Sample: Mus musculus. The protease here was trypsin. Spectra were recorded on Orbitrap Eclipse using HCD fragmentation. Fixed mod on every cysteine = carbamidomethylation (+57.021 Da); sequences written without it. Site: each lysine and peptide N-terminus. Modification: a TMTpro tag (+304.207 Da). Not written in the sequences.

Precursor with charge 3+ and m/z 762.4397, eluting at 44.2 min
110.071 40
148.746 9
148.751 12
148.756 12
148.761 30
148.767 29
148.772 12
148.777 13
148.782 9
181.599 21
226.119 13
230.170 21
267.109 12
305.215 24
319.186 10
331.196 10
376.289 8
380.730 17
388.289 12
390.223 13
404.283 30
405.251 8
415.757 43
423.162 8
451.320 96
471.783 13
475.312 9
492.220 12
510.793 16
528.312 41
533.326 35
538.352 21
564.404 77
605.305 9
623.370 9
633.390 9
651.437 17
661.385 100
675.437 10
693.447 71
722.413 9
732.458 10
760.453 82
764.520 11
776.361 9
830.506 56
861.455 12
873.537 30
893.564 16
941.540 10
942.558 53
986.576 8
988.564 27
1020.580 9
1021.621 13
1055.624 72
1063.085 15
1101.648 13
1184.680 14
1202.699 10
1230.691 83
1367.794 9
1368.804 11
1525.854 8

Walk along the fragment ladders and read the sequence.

The precursor at m/z 762.4397 with charge 3+ has a neutral mass of 2284.297 Da.

y ions, from the C-terminus, starting at water plus a proton (19.018):
y1 451.320: +432.302 = K(+304.21)
y2 564.404: +113.084 = L/I
y3 693.447: +129.043 = E
y4 830.506: +137.059 = H
y6 1055.624: +225.118 = a gap, perhaps P + Q
y 1525.854: +470.230 = an unread stretch
Difference between MH+ and the last y ion: 759.45 = an unread stretch

b fragments, read from the N-terminus, starting with one proton (1.007):
b1 404.283: +403.276 = V with the terminal +304.21
b2 533.326: +129.043 = E
b3 661.385: +128.059 = Q
b4 760.453: +99.068 = V
b5 873.537: +113.084 = L/I
b6 988.564: +115.027 = perhaps D
b7 1101.648: +113.084 = L/I
b8 1230.691: +129.043 = E

The steps fix VEQVL[115.027]LE[225.118]HELK, where a mass stands for residues that they leave open. Mass does not tell L from I, so L stands for either.

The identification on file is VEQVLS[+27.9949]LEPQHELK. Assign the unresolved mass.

115.027 = S[+27.9949] (calculated 115.027)
225.118 = PQ (calculated 225.111)
Its calculated mass is 2284.292 Da, and the precursor gives 2284.297.

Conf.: probable
Fragment annotation: b3 (661.385); y1 (451.320); b8 (1230.691); b4 (760.453); y2 (564.404); y6 (1055.624); y3 (693.447); y4 (830.506); y4(2+) (415.757); y6(2+) (528.312); immonium H (110.071); b2 (533.326); b5 (873.537); b1 (404.283); b6 (988.564); cleaved tag (305.215); b7 (1101.648); internal PQ (226.119); internal HE (267.109); b12(2+) (861.455); internal EPQH (492.220); a4 (732.458); y3-H2O (675.437); a8 (1202.699); y5-NH3 (941.540); internal PQHEL (605.305); a3 (633.390); y10 (1525.854); a1 (376.289)